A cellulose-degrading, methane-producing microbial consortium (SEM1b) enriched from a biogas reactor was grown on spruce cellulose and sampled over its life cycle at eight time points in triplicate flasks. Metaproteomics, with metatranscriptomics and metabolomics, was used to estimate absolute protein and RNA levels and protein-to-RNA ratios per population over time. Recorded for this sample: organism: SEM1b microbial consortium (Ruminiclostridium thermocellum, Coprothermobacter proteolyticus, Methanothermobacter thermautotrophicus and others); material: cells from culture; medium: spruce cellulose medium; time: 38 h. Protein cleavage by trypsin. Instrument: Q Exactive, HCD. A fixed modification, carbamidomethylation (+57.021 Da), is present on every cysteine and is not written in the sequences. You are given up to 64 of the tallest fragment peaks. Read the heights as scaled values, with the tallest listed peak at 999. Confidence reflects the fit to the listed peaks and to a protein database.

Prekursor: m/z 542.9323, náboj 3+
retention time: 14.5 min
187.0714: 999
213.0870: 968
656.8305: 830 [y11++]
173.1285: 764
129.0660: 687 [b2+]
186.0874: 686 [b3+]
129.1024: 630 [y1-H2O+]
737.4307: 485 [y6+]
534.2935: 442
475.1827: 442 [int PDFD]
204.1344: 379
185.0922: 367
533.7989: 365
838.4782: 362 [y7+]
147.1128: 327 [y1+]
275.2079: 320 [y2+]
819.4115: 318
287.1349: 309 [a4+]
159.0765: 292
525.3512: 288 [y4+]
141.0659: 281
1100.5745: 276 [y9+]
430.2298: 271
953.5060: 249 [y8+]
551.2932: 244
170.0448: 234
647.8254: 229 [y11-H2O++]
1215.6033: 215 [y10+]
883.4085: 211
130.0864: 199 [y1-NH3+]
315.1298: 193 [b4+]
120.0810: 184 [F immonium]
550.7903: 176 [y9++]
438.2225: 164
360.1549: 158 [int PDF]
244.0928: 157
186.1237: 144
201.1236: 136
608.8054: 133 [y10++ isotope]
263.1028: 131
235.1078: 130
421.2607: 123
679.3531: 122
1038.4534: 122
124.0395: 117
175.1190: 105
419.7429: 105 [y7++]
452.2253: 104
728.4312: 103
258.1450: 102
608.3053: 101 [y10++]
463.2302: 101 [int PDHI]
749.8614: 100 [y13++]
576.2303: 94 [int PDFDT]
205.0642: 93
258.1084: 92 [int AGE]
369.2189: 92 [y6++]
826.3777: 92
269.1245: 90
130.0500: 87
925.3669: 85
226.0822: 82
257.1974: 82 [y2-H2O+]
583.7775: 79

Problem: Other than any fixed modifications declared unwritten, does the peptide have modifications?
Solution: Nope.

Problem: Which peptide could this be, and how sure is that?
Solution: GAGEPDFDTPDHIKK [99%]

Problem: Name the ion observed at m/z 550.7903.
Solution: The peak at m/z 550.7903 belongs to y9++, i.e. the last 9 residues (FDTPDHIKK), charge 2+.

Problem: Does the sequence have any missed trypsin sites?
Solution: The chain stayed uncut after K14, which makes 1.

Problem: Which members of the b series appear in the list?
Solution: b2, b3 and b4.

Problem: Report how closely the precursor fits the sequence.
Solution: The computed m/z is 542.9301; the error is therefore +4.0 ppm.